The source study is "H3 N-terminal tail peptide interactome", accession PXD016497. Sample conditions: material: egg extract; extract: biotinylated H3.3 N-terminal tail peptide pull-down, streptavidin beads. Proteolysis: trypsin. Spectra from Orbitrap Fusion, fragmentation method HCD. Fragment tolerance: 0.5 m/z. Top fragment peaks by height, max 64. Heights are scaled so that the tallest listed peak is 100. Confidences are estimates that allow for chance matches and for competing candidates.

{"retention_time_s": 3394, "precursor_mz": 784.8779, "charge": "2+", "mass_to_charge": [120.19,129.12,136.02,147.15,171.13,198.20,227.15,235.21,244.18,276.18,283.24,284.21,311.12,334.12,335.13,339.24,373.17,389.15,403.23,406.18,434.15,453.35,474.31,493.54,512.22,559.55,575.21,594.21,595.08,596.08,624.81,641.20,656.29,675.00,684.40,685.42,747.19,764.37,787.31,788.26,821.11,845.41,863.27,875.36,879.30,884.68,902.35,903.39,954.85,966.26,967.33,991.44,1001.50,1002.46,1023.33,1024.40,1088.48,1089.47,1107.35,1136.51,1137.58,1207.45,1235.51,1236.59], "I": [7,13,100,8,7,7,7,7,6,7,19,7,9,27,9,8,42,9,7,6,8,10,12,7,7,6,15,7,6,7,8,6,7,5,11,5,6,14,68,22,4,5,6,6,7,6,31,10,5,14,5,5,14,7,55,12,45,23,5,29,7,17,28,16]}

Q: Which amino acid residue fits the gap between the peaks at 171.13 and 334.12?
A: For a gap of 162.99, the match is tyrosine (Y), with residue mass 163.06.

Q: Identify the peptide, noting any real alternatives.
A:
* LGYFSVDPDTTPEK (0.99)

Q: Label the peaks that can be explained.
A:
  129.12 y1-H2O
  136.02 immonium Y
  147.15 y1
  171.13 b2
  276.18 y2
  334.12 b3
  373.17 y3
  453.35 a4
  474.31 y4
  575.21 y5
  764.37 b7-H2O
  787.31 y7
  788.26 y7 13C
  879.30 b8
  902.35 y8
  903.39 y8 13C
  1001.50 y9
  1002.46 y9 13C
  1088.48 y10
  1089.47 y10 13C
  1235.51 y11
  1236.59 y11 13C

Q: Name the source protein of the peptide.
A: Glutamine--tRNA ligase (XELAEV_18025932mg, A0A974HMJ7), residues 743 to 756 (other genes whose proteins hold it: 1).